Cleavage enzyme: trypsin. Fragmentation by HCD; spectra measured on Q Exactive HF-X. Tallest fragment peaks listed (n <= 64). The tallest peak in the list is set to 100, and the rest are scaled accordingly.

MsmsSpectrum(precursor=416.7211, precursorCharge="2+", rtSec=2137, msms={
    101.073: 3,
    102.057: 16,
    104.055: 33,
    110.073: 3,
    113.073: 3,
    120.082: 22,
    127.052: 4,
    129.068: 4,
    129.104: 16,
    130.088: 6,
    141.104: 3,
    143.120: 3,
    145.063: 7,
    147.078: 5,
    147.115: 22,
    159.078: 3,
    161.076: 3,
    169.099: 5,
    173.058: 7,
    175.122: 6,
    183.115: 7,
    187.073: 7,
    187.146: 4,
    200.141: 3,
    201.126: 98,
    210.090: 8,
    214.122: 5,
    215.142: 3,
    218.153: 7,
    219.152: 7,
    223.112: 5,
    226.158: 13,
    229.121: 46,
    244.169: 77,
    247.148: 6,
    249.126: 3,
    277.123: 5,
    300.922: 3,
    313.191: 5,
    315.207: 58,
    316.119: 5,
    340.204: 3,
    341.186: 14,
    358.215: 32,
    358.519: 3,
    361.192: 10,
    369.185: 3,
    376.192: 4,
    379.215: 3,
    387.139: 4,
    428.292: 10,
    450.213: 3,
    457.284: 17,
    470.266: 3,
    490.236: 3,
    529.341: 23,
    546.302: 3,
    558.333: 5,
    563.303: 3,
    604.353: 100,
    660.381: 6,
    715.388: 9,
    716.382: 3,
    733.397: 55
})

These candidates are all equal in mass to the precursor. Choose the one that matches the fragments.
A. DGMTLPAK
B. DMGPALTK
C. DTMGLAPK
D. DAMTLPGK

A fits best.

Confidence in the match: 0.99
Assigned peaks:
mz,ion
201.13,y2-NH3
315.21,y3
104.06,Imm-M
529.34,y5
147.12,y1
129.10,y1-H2O
428.29,y4
218.15,y2
145.06,a2
173.06,b2
130.09,y1-NH3
660.38,y6
387.14,b4-H2O
200.14,y2-H2O
Looks chimeric with: VEFVNPK, charge 2, m/z 416.74; its peaks: b2 229.12, y2 244.17, y3 358.22, b3 376.19, y4 457.28, y5 604.35, y6 733.40